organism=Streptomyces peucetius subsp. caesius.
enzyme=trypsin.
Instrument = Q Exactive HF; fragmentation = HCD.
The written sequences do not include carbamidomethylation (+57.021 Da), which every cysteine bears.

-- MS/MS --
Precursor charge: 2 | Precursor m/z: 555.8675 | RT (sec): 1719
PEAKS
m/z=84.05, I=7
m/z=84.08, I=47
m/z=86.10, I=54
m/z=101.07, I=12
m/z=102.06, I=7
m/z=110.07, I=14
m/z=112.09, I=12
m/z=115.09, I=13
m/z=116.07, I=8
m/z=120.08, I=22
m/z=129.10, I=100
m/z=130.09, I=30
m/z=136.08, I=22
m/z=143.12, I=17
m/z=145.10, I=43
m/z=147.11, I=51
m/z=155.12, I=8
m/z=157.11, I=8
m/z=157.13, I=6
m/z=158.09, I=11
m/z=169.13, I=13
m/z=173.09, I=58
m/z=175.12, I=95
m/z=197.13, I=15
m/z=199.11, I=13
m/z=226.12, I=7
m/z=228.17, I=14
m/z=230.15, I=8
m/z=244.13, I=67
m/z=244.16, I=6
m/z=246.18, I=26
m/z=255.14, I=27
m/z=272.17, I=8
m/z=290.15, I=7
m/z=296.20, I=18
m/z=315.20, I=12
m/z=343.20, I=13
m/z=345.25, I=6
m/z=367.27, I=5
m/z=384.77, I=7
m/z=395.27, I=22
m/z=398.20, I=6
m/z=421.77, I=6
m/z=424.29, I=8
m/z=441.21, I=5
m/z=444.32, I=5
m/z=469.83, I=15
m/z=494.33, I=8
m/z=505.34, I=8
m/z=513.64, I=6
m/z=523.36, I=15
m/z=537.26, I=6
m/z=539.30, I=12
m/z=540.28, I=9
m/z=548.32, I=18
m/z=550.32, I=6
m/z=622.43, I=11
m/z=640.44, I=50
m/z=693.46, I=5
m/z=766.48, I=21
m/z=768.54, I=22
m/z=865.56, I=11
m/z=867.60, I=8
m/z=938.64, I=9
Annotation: 147.11 = y1 | 246.18 = y2 | 345.25 = y3 | 444.32 = y4 | 640.44 = y6 | 768.54 = y7 | 384.77 = y7++ | 867.60 = y8 | 938.64 = y9 | 469.83 = y9++ | 505.34 = y10++ | 173.09 = b2 | 244.13 = b3 | 343.20 = b4 | 766.48 = b8 | 865.56 = b9 | 129.10 = y1-H2O | 130.09 = y1-NH3 | 228.17 = y2-H2O | 226.12 = b3-H2O | 145.10 = a2 | 315.20 = a4 | 296.20 = int. PVV | 395.27 = int. PVVV | 424.29 = int. VKPV | 494.33 = int. PVVVV | 84.08 = immonium K-NH3
Possible sequences:
1. TAAVKPVVVVK (0.99)
Modified residues: none; Elemental formula: C52H95N13O13; Theoretical neutral mass: 1109.7172 Da; Matched intensity: 57%; Cleavages seen: 9 of 10; Protein: GNAT family N-acetyltransferase (OGH68_27920, A0ABY6ID49); Location: 437-447; Species: Streptomyces peucetius; Stretches of unproven order: P6-V7